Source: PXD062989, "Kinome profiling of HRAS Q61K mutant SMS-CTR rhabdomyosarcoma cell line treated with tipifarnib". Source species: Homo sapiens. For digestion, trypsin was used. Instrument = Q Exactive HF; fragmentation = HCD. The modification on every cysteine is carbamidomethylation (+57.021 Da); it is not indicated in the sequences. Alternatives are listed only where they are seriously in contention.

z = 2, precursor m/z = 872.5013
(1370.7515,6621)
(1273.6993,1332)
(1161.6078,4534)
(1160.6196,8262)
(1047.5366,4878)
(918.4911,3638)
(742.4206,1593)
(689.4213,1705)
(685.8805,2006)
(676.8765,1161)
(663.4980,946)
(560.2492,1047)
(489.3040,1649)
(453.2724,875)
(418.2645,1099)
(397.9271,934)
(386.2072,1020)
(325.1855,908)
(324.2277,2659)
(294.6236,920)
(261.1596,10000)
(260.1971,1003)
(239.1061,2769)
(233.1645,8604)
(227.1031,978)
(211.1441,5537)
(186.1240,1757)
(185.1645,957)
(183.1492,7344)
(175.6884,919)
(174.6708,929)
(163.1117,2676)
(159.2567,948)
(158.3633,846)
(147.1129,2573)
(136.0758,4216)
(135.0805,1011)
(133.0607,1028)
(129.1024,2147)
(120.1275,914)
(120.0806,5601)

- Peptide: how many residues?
  A total of 16 residues.

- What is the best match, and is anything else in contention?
  LFLPILENDSIAGTIK
Match confidence: 99%

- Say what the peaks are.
  147.1129: y1, 260.1971: y2, 418.2645: y4, 489.3040: y5, 689.4213: y7, 918.4911: y9, 1047.5366: y10, 1160.6196: y11, 1273.6993: y12, 1370.7515: y13, 685.8805: y13++, 742.4206: y14++, 261.1596: b2, 129.1024: y1-H2O, 676.8765: y13-H2O++, 233.1645: a2, 183.1492: int LP-CO, 211.1441: int LP, 324.2277: int LPI, 453.2724: int PILE, 120.0806: imm(F)

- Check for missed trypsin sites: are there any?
  No, none.

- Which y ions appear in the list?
  y1, y2, y4, y5, y7, y9, y10, y11, y12, y13 and y14.